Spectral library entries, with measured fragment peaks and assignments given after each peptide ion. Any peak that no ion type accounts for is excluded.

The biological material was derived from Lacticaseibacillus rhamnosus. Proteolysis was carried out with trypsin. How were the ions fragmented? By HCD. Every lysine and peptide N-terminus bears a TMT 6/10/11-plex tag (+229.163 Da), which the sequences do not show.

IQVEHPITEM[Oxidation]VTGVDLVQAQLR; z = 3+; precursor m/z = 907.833
110.071[25] immonium H;
175.119[19] y1;
418.745[54] b5^2;
467.271[23] b6^2;
523.813[35] b7^2;
565.333[23] b8-H2O^2;
570.384[18] b3;
574.335[17] b8^2;
629.855[21] b9-H2O^2;
638.859[45] b9^2;
699.424[62] b4;
712.375[51] b10^2;
808.485[21] a5;
827.512[20] y7;
836.482[100] b5;
942.536[50] y8;
1098.627[60] y10;
1199.678[67] y11;
1298.745[23] y12
Probability correct: 99%

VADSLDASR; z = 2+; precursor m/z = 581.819
158.092[10] y1-NH3;
175.119[26] y1;
230.170[100] tag ion;
245.124[10] y2-NH3;
301.244[12] a1;
329.238[21] b1;
333.188[77] y3;
400.276[8] b2;
487.307[6] a3;
515.302[29] b3;
572.807[5] precursor-H2O^2;
602.336[14] b4;
648.329[32] y6;
830.445[55] b6;
834.396[25] y8;
901.484[11] b7;
988.509[7] b8
Probability correct: 99%

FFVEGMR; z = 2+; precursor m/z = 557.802
112.087[10] immonium R-NH3;
120.081[36] immonium F;
158.092[39] y1-NH3;
175.119[100] y1;
230.170[92] tag ion;
289.133[14] y2-NH3;
346.155[12] y3-NH3;
349.243[13] a1;
363.181[89] y3;
377.239[41] b1;
475.197[9] y4-NH3;
492.223[9] y4;
496.311[13] a2;
524.306[55] b2;
591.290[16] y5;
623.376[48] b3;
724.424[15] a4;
738.360[41] y6;
752.420[55] b4;
809.440[75] b5
Probability correct: 99%